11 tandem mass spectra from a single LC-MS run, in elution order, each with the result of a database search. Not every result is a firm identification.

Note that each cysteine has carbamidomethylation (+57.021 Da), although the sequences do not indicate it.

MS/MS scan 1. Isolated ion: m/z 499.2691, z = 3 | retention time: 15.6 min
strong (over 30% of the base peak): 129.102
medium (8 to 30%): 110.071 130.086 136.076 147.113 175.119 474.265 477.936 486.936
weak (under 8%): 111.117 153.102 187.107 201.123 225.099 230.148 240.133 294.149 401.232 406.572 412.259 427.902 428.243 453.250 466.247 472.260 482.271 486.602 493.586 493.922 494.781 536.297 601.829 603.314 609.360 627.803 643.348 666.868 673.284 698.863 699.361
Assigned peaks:
- 129.102: y1-H2O
- 130.086: y1-NH3
- 136.076: immonium Y
- 147.113: y1
- 187.107: a2
- 230.148: y2-CH4SO
- 294.149: y2
- 412.259: b7^2+
- 427.902: y10^3+
- 466.247: y11^3+
- 477.936: prec-CH4SO^3+
- 482.271: b4-NH3
- 601.829: b10^2+
- 666.868: y11-CH4SO^2+
- 673.284: y5
- 698.863: y11^2+
- 699.361: y11^2+ iso1
First choice: VDKRKPVSEYM[Oxidation]K [probable, 90%]
Precursor error: -0.7 ppm; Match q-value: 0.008; Residues whose order the peaks leave open: K3-V7, S8-Y10

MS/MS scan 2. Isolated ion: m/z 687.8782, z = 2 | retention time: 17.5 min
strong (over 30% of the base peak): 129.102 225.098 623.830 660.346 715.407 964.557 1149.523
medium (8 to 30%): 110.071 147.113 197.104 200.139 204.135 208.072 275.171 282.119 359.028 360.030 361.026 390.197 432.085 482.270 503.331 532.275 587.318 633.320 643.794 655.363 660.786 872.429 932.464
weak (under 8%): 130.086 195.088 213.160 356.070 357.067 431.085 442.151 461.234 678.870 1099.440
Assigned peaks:
- 129.102: y1-H2O
- 130.086: y1-NH3
- 147.113: y1
- 503.331: y4
- 660.346: b5
- 678.870: prec-H2O^2+
- 715.407: y6
- 872.429: b7
First choice: IFRQDPDTVRK [probable, 90%]
Precursor error: +0.2 ppm; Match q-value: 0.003; Residues whose order the peaks leave open: I1-D5, P6-D7, T8-R10
Apparently also in the isolation window: SHGCGELTAADAGK [z=2] - y2 204.135, b2 225.098, y3 275.171, b3 282.119, y4 390.197, b4 442.151, y5 461.234, y6 532.275, y7 633.320, y10 932.464, b11 1099.440, y12 1149.523

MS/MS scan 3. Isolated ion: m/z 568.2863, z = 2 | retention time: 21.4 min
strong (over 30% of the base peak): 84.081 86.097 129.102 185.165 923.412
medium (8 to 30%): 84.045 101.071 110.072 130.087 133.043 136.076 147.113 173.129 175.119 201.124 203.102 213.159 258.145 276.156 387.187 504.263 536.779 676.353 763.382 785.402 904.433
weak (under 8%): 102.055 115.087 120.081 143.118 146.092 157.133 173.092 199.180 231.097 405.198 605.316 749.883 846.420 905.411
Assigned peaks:
- 84.045: immonium E-H2O
- 84.081: immonium K-NH3
- 86.097: immonium L/I
- 102.055: immonium E
- 129.102: y1-H2O
- 130.087: y1-NH3
- 133.043: immonium C(cam)
- 147.113: y1
- 173.092: int. AT
- 173.129: int. TV-CO
- 185.165: a2
- 201.124: int. TV
- 213.159: b2
- 258.145: y2-H2O
- 276.156: y2
- 387.187: y3-H2O
- 405.198: y3
- 504.263: y4
- 605.316: y5
- 676.353: y6
- 763.382: y7
- 905.411: y8-H2O
- 923.412: y8
First choice: VICSATVEEK [secure, 99%]
Precursor error: -0.9 ppm; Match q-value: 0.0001; Residues whose order the peaks leave open: V1-I2

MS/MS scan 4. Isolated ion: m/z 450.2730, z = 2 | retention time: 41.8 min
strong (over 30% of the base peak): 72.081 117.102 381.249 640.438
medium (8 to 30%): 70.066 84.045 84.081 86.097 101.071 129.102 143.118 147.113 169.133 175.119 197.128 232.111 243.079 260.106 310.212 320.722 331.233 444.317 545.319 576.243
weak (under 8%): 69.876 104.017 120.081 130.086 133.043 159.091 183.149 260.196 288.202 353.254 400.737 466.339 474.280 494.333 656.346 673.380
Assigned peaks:
- 70.066: immonium P
- 72.081: immonium V
- 84.081: immonium K-NH3
- 86.097: immonium L/I
- 129.102: y1-H2O
- 130.086: y1-NH3
- 133.043: immonium C(cam)
- 147.113: y1
- 169.133: int. PV-CO
- 197.128: int. PV
- 232.111: a2
- 260.106: b2
- 260.196: y2
- 310.212: int. PVL
- 320.722: y6^2+
- 331.233: y3
- 381.249: int. PVLA
- 400.737: y7^2+
- 444.317: y4
- 494.333: int. PVLAI
- 640.438: y6
First choice: VCPVLAIK [secure, 99%]
Precursor error: +0.5 ppm; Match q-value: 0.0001; Residues whose order the peaks leave open: P3-V4

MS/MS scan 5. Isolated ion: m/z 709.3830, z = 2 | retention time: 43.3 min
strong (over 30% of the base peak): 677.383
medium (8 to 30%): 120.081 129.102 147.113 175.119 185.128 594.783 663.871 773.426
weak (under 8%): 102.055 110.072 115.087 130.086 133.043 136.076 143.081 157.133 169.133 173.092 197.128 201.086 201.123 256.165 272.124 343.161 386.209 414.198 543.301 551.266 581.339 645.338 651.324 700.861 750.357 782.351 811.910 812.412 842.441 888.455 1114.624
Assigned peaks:
- 175.119: y1
- 581.339: b5-CH4SO
- 645.338: b5
- 677.383: prec-CH4SO^2+
- 773.426: y7
- 888.455: y8
- 1114.624: y10
First choice: M[Oxidation]RLIDLVNQSGR [probable, 90%]
Precursor error: +0.5 ppm; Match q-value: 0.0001; Residues whose order the peaks leave open: M1-R2, L6-G11

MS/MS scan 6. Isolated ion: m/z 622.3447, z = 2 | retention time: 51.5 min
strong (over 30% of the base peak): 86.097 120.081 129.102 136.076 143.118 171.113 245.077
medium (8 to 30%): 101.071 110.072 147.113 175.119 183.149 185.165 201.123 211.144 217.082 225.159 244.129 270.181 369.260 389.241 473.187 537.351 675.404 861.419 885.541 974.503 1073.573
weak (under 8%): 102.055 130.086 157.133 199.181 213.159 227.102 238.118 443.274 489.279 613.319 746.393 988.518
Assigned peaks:
- 86.097: immonium L/I
- 102.055: immonium E
- 129.102: y1-H2O
- 130.086: y1-NH3
- 143.118: a2
- 147.113: y1
- 171.113: b2
- 185.165: int. VL-CO
- 213.159: int. VL
- 217.082: int. DE-CO
- 245.077: int. DE
- 270.181: b3
- 389.241: y3
- 473.187: int. LDDE
- 613.319: b6
- 746.393: y6
- 861.419: y7
- 974.503: y8
- 1073.573: y9
First choice: VAVLDDEILEK [secure, 99%]
Precursor error: +3.3 ppm; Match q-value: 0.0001; Residues whose order the peaks leave open: V1-A2, E7-I8, L9-E10

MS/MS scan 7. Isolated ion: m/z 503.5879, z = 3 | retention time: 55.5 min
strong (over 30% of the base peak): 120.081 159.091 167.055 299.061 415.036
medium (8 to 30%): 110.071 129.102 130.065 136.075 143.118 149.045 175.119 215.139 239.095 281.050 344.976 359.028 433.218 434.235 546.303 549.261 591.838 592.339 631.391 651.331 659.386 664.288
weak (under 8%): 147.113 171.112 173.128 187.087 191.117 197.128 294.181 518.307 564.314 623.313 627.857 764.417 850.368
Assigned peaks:
- 120.081: immonium F
- 159.091: immonium W
- 175.119: y1
- 433.218: b3
- 434.235: y4
- 518.307: a4
- 546.303: b4
- 549.261: y5
- 631.391: a5
- 659.386: b5
- 664.288: y6
- 850.368: y7
First choice: RFEILWDDGTTR [secure, 99%]
Precursor error: -0.0 ppm; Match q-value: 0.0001; Residues whose order the peaks leave open: R1-E3, G9-T11

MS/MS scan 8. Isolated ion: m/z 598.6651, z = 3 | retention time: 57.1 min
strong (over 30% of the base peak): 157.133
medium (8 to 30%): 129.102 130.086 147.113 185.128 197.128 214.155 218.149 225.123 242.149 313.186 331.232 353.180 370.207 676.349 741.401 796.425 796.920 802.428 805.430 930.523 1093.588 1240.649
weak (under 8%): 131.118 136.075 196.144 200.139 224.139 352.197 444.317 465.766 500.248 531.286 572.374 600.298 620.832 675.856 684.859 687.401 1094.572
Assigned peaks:
- 129.102: y1-H2O
- 130.086: y1-NH3
- 136.075: immonium Y
- 147.113: y1
- 157.133: a2
- 185.128: b2
- 200.139: y2-H2O
- 214.155: int. IQ-CO
- 218.149: y2
- 242.149: int. IQ
- 313.186: b3
- 331.232: y3
- 370.207: int. QLQ
- 444.317: y4
- 465.766: y8^2+
- 572.374: y5
- 620.832: y10^2+
- 675.856: y11-H2O^2+
- 676.349: y11-NH3^2+
- 684.859: y11^2+
- 687.401: y6
- 741.401: y12^2+
- 796.425: y13-H2O^2+
- 796.920: y13-NH3^2+
- 802.428: y7
- 805.430: y13^2+
- 930.523: y8
- 1093.588: y9
- 1240.649: y10
First choice: AIQLQFYKDDQLLAK [secure, 99%]
Precursor error: +0.6 ppm; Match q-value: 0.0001; Residues whose order the peaks leave open: A1-I2

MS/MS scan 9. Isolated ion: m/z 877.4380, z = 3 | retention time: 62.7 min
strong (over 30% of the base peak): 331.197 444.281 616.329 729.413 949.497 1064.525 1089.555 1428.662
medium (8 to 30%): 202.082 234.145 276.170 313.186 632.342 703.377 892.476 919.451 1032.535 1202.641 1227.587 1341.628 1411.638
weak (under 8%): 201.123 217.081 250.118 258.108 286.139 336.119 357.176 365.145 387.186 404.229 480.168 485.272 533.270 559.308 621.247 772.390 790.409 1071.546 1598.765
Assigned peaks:
- 201.123: int. IS
- 202.082: int. SN
- 217.081: int. SE
- 234.145: y2
- 258.108: int. QE
- 276.170: b2
- 286.139: int. LGD
- 313.186: y3-H2O
- 331.197: y3
- 336.119: int. YDG
- 357.176: int. QEV
- 365.145: int. SNY
- 387.186: int. EVAS
- 404.229: b3
- 444.281: y4
- 485.272: int. KQEV
- 533.270: b4
- 559.308: y5
- 616.329: y6
- 632.342: b5
- 703.377: b6
- 729.413: y7
- 790.409: b7
- 892.476: y8
- 919.451: b8
- 949.497: y9
- 1032.535: b9
- 1064.525: y10
- 1071.546: b10-H2O
- 1089.555: b10
- 1202.641: b11
- 1227.587: y11
- 1341.628: y12
- 1411.638: y13-NH3
- 1428.662: y13
- 1598.765: y15
First choice: FKQEVASELGISNYDGYLGDLPSK [secure, 99%]
Precursor error: +0.4 ppm; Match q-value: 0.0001; Residues whose order the peaks leave open: F1-K2, S23-K24

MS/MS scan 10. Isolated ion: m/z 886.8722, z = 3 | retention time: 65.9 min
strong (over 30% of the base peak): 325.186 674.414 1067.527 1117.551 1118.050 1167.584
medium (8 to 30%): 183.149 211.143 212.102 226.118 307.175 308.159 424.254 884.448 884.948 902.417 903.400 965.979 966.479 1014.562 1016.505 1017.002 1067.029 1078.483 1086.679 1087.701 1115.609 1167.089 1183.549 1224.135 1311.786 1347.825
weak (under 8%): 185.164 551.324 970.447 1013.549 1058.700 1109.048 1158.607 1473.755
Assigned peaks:
- 674.414: y13^2+
- 1086.679: b10
- 1311.786: b12
- 1347.825: y13
First choice: RGPNIKPLPLPQPPAEVITAPVLLK [uncertain, 60%] or something else [uncertain, 40%]

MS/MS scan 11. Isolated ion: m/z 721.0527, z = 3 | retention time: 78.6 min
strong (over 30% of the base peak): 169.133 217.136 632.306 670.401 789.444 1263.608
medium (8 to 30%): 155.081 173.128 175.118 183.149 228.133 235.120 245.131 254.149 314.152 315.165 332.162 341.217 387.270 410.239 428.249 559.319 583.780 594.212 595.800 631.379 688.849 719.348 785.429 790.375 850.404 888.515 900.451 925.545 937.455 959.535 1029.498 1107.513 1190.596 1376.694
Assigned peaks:
- 175.118: y1
- 217.136: a2
- 228.133: int. LN
- 235.120: int. PH
- 245.131: b2
- 314.152: b3-H2O
- 315.165: int. SLN
- 332.162: b3
- 341.217: int. LNL
- 428.249: int. SLNL
- 583.780: y9^2+
- 594.212: int. PHEDD
- 632.306: y10^2+
- 670.401: y5
- 688.849: y11^2+
- 785.429: y6
- 900.451: y7
- 1029.498: y8
- 1263.608: y10
- 1376.694: y11
First choice: IMSLNLLLPHEDDPVIWR [secure, 99%]
Precursor error: -1.8 ppm; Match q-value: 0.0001; Residues whose order the peaks leave open: I1-M2, L4-L7, P14-W17

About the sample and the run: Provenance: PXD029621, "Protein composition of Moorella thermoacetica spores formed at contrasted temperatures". Organism: Moorella thermoacetica ATCC 39073. Experimental condition: strain: ATCC 39073; material: spores; treatment: sporulation at 55 °C; medium: meat liver agar; extract: total spore protein extract. enzyme=trypsin. Spectra were acquired by HCD fragmentation; the instrument was Exactive Plus.